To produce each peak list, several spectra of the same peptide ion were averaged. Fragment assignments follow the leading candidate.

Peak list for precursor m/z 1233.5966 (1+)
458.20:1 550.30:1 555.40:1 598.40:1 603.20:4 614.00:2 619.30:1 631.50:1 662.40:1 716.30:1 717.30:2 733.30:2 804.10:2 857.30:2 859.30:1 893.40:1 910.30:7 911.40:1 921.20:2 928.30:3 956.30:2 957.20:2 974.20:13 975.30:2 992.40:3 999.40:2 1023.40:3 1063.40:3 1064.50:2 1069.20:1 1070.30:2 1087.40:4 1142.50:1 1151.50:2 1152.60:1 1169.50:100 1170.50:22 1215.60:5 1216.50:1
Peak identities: 717.30 -> y6+, 992.40 -> y9+, 1063.40 -> y10+, 974.20 -> b10+, 1087.40 -> b11+, 1215.60 -> precursor-H2O+, 975.30 -> b10+ isotope, 1064.50 -> y10+ isotope
Assignment: AVAAGM[+15.9949]NPMDLK
Chance of being right: 0.65
Not ruled out: AVAAGMNPM[+15.9949]DLK (prob. 0.35)
Too few site-determining ions to place the modification firmly.
Protein's organism: Escherichia coli

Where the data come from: The sample material stems from Escherichia coli. Precursor fragmentation: CID. Fragment tolerance: 0.5 m/z.